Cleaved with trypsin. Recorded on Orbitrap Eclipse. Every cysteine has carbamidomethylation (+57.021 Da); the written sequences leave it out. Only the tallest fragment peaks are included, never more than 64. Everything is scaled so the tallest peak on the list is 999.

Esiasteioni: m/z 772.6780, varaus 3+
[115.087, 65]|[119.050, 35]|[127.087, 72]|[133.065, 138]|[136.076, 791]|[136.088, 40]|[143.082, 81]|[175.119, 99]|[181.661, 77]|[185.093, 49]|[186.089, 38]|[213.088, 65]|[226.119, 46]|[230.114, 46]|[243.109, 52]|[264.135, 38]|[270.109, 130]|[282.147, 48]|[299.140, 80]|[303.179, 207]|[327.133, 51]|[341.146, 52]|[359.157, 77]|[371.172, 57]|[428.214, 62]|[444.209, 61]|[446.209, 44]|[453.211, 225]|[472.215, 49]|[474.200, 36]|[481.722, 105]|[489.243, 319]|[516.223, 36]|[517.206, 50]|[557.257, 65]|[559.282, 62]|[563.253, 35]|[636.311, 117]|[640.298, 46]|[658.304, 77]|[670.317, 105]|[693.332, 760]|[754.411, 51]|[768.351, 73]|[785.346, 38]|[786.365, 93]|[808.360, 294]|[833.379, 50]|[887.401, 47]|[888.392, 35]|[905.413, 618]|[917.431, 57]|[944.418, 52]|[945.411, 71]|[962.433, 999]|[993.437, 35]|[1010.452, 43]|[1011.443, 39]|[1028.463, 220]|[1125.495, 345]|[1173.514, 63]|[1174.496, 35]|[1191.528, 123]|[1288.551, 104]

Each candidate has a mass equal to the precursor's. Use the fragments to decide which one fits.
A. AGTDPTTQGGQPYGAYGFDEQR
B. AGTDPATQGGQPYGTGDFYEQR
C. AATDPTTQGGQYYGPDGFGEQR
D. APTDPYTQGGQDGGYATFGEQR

Candidate C, AATDPTTQGGQYYGPDGFGEQR. Tally of matched b and y ions: 4 for A, 3 for B, 20 for C and 6 for D.

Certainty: 99%
Peak annotations: 115.087: a2, 136.076: imm Y, 143.082: b2, 175.119: y1, 185.093: internal DP-CO, 186.089: internal QG, 213.088: internal DP, 226.119: b3-H2O, 230.114: internal TQ, 243.109: internal QGG, 270.109: internal GPD, 299.140: internal YY-CO, 303.179: y2, 327.133: internal YY, 341.146: b4-H2O, 359.157: b4, 428.214: internal PTTQ, 444.209: y8-H2O^2, 453.211: y8^2, 472.215: y4-NH3, 474.200: internal PDGFG, 481.722: y9^2, 489.243: y4, 557.257: b6, 563.253: y10^2, 636.311: y5, 640.298: b7-H2O, 658.304: b7, 693.332: y6, 768.351: b8-H2O, 786.365: b8, 808.360: y7, 887.401: y8-H2O, 888.392: y8-NH3, 905.413: y8, 944.418: y9-H2O, 945.411: y9-NH3, 962.433: y9, 1010.452: b11-H2O, 1011.443: b11-NH3, 1028.463: b11, 1125.495: y10, 1173.514: b12-H2O, 1174.496: b12-NH3, 1191.528: b12, 1288.551: y11